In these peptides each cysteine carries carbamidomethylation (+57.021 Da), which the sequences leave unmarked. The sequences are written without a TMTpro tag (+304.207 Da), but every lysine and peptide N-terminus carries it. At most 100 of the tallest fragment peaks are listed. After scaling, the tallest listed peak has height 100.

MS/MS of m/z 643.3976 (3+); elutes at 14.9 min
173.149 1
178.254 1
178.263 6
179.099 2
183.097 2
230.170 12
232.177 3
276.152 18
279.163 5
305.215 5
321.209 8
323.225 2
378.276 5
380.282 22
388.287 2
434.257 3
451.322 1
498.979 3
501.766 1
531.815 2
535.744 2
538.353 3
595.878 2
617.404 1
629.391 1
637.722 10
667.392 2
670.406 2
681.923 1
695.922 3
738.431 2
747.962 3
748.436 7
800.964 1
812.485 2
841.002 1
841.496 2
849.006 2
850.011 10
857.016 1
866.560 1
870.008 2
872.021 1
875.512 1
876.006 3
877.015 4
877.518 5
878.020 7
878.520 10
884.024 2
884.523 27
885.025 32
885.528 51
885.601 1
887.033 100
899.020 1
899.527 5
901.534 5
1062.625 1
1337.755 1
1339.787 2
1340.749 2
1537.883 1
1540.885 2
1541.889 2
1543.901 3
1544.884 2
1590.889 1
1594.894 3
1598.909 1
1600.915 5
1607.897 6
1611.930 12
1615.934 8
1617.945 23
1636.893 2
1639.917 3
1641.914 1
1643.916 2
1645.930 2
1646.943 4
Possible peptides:
- EKPARAESK, probability 90%
PTMs: only the fixed ones
Molecular formula: C66[13C]21H149N17[15N]6O24
Calculated monoisotopic mass: 1927.1672 Da
Error: +1.9 ppm
Matched intensity: 8%
Bonds covered: 6 of 8
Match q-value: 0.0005
Neutral mass: 1927.171 Da
Residues whose order the peaks leave open: P3-R5
Identified fragments: [(451.32, "y1"), (538.35, "y2"), (667.39, "y3"), (738.43, "y4"), (1062.63, "y7"), (531.82, "y7^2"), (747.96, "y8^2"), (498.98, "y8^3"), (434.26, "b1"), (866.56, "b2"), (595.88, "b5^2"), (695.92, "b7^2"), (637.72, "prec-NH3^3"), (305.22, "intact tag")]

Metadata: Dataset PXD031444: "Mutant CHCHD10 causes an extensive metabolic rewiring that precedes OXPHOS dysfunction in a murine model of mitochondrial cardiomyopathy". Taxon: Mus musculus. Recorded for this sample: material: heart. The protease here was trypsin. Tandem mass spectra were obtained on Orbitrap Fusion Lumos by means of HCD fragmentation.